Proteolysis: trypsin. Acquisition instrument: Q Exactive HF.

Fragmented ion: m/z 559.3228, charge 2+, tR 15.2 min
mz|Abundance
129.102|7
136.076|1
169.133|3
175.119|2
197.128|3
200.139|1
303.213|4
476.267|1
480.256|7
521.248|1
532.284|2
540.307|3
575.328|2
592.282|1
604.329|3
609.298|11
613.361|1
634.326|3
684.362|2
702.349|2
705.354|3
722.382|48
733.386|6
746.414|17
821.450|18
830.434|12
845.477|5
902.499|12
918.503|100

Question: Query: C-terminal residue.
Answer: R (arginine).

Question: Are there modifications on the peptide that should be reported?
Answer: No modifications to list.

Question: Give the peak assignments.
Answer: 918.503 y8, 722.382 y6, 821.450 y7, 609.298 y5, 480.256 y4, 169.133 int. PV-CO, 197.128 int. PV, 705.354 y6-NH3, 175.119 y1, 200.139 b2

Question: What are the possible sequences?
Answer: AKPVIETGFR (prob. 99%)

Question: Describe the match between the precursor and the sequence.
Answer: theoretical_mz=559.3218; error=+1.7 ppm.

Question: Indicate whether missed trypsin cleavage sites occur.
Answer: Missed cleavages: none.

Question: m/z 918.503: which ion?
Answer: m/z 918.503 is y8: the last 8 residues (PVIETGFR), charge 1+.

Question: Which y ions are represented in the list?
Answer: y1, y4, y5, y6, y7 and y8.